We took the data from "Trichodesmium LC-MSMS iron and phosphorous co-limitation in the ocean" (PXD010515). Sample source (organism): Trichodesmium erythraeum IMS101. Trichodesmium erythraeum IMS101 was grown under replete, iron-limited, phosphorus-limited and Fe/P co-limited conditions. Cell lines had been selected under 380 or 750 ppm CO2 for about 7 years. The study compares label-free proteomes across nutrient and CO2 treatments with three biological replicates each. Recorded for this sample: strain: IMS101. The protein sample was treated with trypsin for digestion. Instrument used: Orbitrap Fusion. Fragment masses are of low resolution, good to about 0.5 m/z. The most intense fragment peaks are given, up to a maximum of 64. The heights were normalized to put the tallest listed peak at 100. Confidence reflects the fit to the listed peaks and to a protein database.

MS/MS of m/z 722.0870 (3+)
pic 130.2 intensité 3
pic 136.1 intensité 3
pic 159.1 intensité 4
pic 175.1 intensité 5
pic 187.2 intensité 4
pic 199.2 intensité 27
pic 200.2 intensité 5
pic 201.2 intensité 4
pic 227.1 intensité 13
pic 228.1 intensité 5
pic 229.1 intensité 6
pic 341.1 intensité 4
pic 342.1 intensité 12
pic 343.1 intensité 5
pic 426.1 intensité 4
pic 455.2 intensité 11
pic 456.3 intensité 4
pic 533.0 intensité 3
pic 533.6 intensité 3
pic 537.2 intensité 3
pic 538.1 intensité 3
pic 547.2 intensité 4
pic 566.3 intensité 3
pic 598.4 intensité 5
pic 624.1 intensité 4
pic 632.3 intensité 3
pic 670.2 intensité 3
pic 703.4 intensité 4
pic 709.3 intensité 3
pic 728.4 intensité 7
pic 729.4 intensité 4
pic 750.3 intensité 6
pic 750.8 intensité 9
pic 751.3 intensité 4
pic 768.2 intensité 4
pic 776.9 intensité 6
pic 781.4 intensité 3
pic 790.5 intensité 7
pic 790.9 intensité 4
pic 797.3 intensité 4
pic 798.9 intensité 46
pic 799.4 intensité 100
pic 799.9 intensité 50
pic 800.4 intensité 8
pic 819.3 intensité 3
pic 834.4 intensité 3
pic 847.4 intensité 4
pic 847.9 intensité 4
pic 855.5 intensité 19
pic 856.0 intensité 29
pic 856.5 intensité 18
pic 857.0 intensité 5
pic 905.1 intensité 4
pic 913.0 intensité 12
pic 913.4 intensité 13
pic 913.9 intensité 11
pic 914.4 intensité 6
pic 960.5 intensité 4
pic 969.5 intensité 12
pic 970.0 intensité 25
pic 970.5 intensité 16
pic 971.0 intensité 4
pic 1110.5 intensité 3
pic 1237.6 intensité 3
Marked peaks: 799.4 y16²⁺ | 856.0 y17²⁺ | 199.2 a2 | 970.0 y19²⁺ | 227.1 b2 | 913.4 y18²⁺ | 455.2 b4 | 750.8 y15²⁺ | 728.4 y7 | 175.1 y1 | 729.4 y7+i | 456.3 b4+i
Assignment: LIIDLPGTTLGSVRPSQAIGR [highly likely]
Elemental formula: C95H166N28O29
Precursor mass error: +0.7 ppm
Matched intensity: 40%
Species: Trichodesmium erythraeum
Neutral mass: 2163.239 Da
Residues the ladder does not order: G7-R14, P15-G20